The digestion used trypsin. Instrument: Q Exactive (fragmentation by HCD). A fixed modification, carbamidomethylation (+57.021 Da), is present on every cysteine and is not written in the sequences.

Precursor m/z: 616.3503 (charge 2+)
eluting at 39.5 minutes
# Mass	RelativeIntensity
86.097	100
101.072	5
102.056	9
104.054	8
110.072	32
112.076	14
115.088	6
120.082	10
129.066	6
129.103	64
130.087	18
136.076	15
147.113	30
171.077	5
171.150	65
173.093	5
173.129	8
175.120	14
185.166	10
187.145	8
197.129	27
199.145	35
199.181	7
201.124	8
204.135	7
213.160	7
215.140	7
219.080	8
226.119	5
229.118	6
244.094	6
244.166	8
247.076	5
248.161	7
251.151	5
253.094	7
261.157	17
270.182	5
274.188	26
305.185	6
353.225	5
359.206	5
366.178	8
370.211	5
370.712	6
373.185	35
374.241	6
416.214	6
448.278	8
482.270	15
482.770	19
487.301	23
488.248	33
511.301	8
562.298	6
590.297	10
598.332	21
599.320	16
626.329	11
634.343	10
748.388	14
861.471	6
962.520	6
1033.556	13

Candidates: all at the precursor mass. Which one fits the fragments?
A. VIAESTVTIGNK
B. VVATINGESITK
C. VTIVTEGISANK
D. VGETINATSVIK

Option: B; peptide: VVATINGESITK. A count of matched b and y ions gives 3 for A, 10 for B, 3 for C and 1 for D.

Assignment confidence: secure, 99%
Marked peaks:
  147.113 y1
  248.161 y2
  448.278 y4
  634.343 y6
  748.388 y7
  861.471 y8
  962.520 y9
  1033.556 y10
  199.145 b2
  270.182 b3
  129.103 y1-H2O
  130.087 y1-NH3
  171.150 a2
  86.097 imm L/I
  102.056 imm E